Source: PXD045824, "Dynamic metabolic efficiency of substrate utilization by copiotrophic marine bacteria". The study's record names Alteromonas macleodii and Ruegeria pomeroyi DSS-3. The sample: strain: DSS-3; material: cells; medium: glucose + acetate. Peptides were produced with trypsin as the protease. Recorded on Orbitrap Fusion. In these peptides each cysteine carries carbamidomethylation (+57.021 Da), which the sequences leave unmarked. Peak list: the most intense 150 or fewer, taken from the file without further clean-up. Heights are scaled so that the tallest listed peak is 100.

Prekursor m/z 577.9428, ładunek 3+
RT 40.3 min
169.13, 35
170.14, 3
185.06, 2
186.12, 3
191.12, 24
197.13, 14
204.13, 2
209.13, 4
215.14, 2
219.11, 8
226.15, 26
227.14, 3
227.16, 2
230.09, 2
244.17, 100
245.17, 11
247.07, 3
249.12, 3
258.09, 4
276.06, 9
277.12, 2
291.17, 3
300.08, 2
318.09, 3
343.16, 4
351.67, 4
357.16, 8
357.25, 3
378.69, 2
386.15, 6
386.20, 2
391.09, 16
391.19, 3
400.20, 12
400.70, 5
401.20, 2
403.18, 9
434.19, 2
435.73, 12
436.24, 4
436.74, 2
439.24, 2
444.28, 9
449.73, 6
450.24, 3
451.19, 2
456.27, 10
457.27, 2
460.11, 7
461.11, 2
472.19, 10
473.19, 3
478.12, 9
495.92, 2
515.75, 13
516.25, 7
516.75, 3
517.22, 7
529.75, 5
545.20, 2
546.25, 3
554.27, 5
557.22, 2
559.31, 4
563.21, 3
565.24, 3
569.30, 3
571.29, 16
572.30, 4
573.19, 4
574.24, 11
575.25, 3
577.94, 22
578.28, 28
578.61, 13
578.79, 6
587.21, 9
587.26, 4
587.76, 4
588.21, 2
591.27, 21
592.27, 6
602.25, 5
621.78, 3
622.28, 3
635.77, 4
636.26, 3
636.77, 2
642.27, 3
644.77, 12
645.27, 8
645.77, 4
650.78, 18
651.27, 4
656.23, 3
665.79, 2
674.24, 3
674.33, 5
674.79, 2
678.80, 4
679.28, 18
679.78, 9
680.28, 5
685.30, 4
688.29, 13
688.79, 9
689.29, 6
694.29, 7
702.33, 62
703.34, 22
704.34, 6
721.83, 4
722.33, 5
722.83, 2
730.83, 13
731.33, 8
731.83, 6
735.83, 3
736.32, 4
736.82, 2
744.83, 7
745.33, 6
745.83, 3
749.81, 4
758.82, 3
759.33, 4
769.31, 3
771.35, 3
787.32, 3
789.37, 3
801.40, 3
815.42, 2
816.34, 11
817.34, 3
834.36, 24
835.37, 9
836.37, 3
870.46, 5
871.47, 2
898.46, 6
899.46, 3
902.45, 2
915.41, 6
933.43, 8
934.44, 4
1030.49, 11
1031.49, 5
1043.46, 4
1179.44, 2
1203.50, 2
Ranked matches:
1. MDRNGKPVCDDSLPK (near certain)
Mods: only the fixed ones
Cleavages seen: 12 of 14
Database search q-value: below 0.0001
Protein match: Lipoprotein, putative (SPOA0005, Q5LLK4)
Organism: Ruegeria pomeroyi
Neutral mass: 1730.807 Da
Residues the ladder does not order: M1-D2, P14-K15
Fragment annotation: 244.17 = y(2), 357.25 = y(3), 444.28 = y(4), 559.31 = y(5), 674.33 = y(6), 834.36 = y(7), 933.43 = y(8), 1030.49 = y(9), 515.75 = y(9)++, 495.92 = y(13)+++, 247.07 = b(2), 403.18 = b(3), 517.22 = b(4), 574.24 = b(5), 702.33 = b(6), 351.67 = b(6)++, 400.20 = b(7)++, 898.46 = b(8), 449.73 = b(8)++, 529.75 = b(9)++, 587.26 = b(10)++, 644.77 = b(11)++, 688.29 = b(12)++, 744.83 = b(13)++, 226.15 = y(2)-H2O, 227.14 = y(2)-NH3, 386.15 = b(3)-NH3, 557.22 = b(5)-NH3, 685.30 = b(6)-NH3, 343.16 = b(6)-NH3++, 391.19 = b(7)-H2O++, 635.77 = b(11)-H2O++, 679.28 = b(12)-H2O++, 735.83 = b(13)-H2O++, 736.32 = b(13)-NH3++, 870.46 = a(8), 577.94 = parent+++, 169.13 = int. PV-CO, 186.12 = int. GK, 197.13 = int. PV, 276.06 = int. CD, 300.08 = int. DDS-H2O, 318.09 = int. DDS, 357.16 = int. PVC, 391.09 = int. CDD, 456.27 = int. RNGK, 472.19 = int. PVCD, 478.12 = int. CDDS, 587.21 = int. PVCDD, 674.24 = int. PVCDDS, 170.14 = int. PV-CO iso1, 227.16 = y(2)-H2O iso1, 245.17 = y(2) iso1, 400.70 = b(7)++ iso1, 401.20 = b(7)++ iso2, 450.24 = b(8)++ iso1, 457.27 = int. RNGK iso1, 473.19 = int. PVCD iso1, 516.25 = y(9)++ iso1, 516.75 = y(9)++ iso2, 575.25 = b(5) iso1, 578.28 = parent+++ iso1, 578.61 = parent+++ iso2, 587.76 = b(10)++ iso1, 588.21 = int. PVCDD iso1, 636.26 = b(11)-H2O++ iso1, 636.77 = b(11)-H2O++ iso2, 645.27 = b(11)++ iso1, 645.77 = b(11)++ iso2, 679.78 = b(12)-H2O++ iso1, 680.28 = b(12)-H2O++ iso2, 688.79 = b(12)++ iso1, 689.29 = b(12)++ iso2, 703.34 = b(6) iso1, 704.34 = b(6) iso2, 736.82 = b(13)-NH3++ iso1, 745.33 = b(13)++ iso1, 745.83 = b(13)++ iso2, 835.37 = y(7) iso1, 836.37 = y(7) iso2, 871.47 = a(8) iso1, 899.46 = b(8) iso1, 934.44 = y(8) iso1, 1031.49 = y(9) iso1
Further peaks fit a co-eluting peptide: AFESPCQVHNNCSGK/3 at m/z 578.92, with 204.13 = y(2), 219.11 = b(2), 291.17 = y(3), 451.19 = y(4), 816.34 = y(7), 915.41 = y(8), 1043.46 = y(9), 1203.50 = y(10)